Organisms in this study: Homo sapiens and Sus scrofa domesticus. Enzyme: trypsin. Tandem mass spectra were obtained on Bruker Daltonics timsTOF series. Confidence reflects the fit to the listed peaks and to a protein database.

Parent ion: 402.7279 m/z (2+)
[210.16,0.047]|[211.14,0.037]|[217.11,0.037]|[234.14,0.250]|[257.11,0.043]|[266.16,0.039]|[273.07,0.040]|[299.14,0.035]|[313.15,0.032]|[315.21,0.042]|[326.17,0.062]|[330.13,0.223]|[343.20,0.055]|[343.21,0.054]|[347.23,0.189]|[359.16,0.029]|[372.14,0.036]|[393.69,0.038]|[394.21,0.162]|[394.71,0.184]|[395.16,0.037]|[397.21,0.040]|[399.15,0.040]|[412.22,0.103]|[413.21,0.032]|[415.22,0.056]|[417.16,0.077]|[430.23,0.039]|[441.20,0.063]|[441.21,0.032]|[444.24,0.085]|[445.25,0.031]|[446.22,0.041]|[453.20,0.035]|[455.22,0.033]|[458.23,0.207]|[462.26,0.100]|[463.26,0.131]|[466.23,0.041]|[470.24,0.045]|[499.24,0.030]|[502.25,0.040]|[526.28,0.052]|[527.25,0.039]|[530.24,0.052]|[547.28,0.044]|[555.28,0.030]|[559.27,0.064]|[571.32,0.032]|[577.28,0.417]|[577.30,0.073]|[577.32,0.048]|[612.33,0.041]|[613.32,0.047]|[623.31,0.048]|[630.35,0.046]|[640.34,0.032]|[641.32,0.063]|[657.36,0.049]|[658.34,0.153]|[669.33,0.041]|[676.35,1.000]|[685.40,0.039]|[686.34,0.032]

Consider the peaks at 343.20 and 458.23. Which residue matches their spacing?
Subtraction gives 115.03, which matches the residue mass of aspartate (D) (115.03).

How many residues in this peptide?
The peptide is 7 residues long.

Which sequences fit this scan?
#1 KVDDLSK 99%

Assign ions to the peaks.
y6: 676.35
y5: 577.28
y2: 234.14
b4: 458.23
y3: 347.23
p-NH3++: 394.21
b6: 658.34
y4: 462.26
y4-H2O: 444.24
y5-H2O: 559.27
b4-NH3: 441.20
b6-NH3: 641.32
b3-NH3: 326.17
b3: 343.20
b2-H2O: 210.16
a6: 630.35
a4: 430.23
b2-NH3: 211.14
b6-H2O: 640.34
b5: 571.32

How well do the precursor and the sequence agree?
The mass error is +2.9 ppm, as the calculated m/z is 402.7267.

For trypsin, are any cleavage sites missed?
The chain stayed uncut after K1, which makes 1.

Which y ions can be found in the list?
y2, y3, y4, y5 and y6.

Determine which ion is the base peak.
The m/z 676.35 peak is y6, meaning the last 6 residues (VDDLSK), charge 1+.